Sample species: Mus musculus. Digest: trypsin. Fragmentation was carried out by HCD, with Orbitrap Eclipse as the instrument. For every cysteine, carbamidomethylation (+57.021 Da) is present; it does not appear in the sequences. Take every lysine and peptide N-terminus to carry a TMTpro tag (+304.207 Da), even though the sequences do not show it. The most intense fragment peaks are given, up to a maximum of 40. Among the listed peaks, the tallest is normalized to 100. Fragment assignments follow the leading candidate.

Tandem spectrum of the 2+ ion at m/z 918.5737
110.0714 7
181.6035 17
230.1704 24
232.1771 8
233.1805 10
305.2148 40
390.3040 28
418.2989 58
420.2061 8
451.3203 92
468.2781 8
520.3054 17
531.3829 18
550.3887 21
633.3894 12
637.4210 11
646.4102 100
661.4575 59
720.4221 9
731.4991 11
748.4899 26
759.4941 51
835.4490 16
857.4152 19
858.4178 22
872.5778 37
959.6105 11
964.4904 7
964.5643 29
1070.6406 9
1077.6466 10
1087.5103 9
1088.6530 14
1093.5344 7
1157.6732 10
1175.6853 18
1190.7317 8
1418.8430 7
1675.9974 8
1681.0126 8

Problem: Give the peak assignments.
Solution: 646.4102 [b3], 451.3203 [y1], 661.4575 [y3], 418.2989 [b1], 759.4941 [b4], 305.2148 [intact tag], 872.5778 [b5], 964.5643 [y6], 390.3040 [a1], 748.4899 [y4], 1175.6853 [b8], 531.3829 [b2], 1088.6530 [b7], 731.4991 [a4], 959.6105 [b6], 1157.6732 [b8-H2O], 1077.6466 [y7], 1070.6406 [b7-H2O], 1190.7317 [y8], 1418.8430 [y10]

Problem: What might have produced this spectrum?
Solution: ILDLISESPIK
Assignment confidence: secure